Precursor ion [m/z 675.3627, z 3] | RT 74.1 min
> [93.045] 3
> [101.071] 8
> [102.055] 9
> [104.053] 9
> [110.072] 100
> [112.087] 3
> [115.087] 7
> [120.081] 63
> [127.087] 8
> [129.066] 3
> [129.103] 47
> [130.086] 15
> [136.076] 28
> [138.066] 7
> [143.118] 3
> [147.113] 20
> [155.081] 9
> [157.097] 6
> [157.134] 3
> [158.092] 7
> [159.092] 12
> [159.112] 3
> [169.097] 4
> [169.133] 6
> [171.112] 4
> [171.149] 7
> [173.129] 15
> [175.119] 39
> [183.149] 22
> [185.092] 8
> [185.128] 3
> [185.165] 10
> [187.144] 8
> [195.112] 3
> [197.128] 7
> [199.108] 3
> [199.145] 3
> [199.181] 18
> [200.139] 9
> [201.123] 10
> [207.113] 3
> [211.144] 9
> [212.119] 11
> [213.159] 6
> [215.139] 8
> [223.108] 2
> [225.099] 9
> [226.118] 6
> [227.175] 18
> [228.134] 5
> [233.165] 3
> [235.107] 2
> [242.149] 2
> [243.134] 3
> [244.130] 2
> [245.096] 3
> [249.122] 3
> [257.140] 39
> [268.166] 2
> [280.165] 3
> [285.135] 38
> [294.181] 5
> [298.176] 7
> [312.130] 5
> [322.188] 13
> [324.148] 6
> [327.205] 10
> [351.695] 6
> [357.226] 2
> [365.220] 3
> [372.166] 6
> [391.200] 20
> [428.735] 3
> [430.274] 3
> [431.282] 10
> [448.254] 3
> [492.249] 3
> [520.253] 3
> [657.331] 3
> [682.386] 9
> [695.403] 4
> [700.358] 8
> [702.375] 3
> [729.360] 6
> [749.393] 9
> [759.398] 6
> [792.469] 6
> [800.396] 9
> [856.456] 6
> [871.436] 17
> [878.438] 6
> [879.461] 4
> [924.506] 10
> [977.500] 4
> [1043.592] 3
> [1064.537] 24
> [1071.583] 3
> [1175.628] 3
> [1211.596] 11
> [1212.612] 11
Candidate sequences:
1) KDEWGLAAPISPGPLTPM[Oxidation]K	0.98
PTMs: oxidation on M18
Bonds covered: 10 of 18
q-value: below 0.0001
Protein match: Microtubule-associated protein (MAP2, A0ABI7YUH5)
Location: 438-456
Protein's organism: Felis catus
Fragment matches: 147.113 (y1) | 391.200 (y3) | 492.249 (y4) | 702.375 (y6) | 351.695 (y6++) | 759.398 (y7) | 856.456 (y8) | 428.735 (y8++) | 244.130 (b2) | 729.360 (b6) | 800.396 (b7) | 871.436 (b8) | 129.103 (y1-H2O) | 130.086 (y1-NH3) | 327.205 (y3-CH4SO) | 226.118 (b2-H2O) | 1064.537 (b10-NH3) | 102.055 (immonium E) | 104.053 (immonium M) | 159.092 (immonium W)

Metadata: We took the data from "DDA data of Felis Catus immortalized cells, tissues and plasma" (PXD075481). Species: Felis catus. Sample conditions: material: brain tissue; health: healthy. The digesting enzyme was trypsin. MS/MS on Q Exactive HF, fragmentation by HCD.